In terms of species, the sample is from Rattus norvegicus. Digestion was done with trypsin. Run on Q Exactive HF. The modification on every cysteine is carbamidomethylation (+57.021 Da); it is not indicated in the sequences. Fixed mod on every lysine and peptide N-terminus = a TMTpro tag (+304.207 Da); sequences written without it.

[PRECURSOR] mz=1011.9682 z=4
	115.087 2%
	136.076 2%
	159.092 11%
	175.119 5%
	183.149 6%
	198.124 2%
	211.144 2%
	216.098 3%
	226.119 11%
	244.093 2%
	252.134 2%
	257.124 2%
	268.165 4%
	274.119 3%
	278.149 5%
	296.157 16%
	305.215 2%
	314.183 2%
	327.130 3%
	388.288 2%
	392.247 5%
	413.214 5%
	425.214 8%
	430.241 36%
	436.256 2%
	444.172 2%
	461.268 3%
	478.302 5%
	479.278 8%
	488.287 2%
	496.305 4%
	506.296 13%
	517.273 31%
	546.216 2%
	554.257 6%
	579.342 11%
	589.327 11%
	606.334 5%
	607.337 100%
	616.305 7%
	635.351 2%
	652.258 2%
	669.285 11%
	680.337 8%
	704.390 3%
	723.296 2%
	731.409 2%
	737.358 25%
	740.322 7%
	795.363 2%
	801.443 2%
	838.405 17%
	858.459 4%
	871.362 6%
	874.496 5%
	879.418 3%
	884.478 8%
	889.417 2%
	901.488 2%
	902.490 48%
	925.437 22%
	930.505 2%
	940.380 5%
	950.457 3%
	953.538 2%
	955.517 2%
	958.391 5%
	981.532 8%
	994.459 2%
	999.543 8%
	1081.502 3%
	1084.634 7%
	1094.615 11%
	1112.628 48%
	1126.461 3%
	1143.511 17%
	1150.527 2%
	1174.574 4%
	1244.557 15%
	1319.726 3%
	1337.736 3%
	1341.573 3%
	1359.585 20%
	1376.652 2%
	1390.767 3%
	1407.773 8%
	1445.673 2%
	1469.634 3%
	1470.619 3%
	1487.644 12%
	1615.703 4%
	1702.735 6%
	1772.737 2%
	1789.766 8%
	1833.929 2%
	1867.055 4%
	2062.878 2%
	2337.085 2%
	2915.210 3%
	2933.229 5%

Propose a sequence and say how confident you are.
SSQPPTPLPQAQEDAMSWSSQQDTMSSTGYSPGTR
Assignment confidence: near certain, 99%
Runners-up: n/a

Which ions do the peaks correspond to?
175.119  y1
430.241  y4
517.273  y5
680.337  y6
737.358  y7
838.405  y8
925.437  y9
1143.511  y11
1244.557  y12
1359.585  y13
1487.644  y14
1615.703  y15
1702.735  y16
1789.766  y17
2062.878  y19
2933.229  y27
392.247  b1
479.278  b2
607.337  b3
704.390  b4
801.443  b5
902.490  b6
999.543  b7
1112.628  b8
1337.736  b10
413.214  y4-NH3
994.459  y10-H2O
1341.573  y13-H2O
1469.634  y14-H2O
1470.619  y14-NH3
1772.737  y17-NH3
2915.210  y27-H2O
461.268  b2-H2O
589.327  b3-H2O
884.478  b6-H2O
981.532  b7-H2O
1094.615  b8-H2O
1319.726  b10-H2O
1390.767  b11-H2O
1833.929  b15-H2O
579.342  a3
874.496  a6
1084.634  a8
183.149  internal-PL-CO
198.124  internal-QP-CO
211.144  internal-PL
216.098  internal-SQ
226.119  internal-QP
244.093  internal-QD
257.124  internal-QQ
274.119  internal-SW
425.214  internal-PQAQ
436.256  internal-PLPQ
444.172  internal-AQED
506.296  internal-PPTPL
554.257  internal-PQAQE
635.351  internal-PLPQAQ
669.285  internal-PQAQED
136.076  imm(Y)
159.092  imm(W)
305.215  whole tag

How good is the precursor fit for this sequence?
The computed m/z is 1011.9682; the error is therefore 0.0 ppm.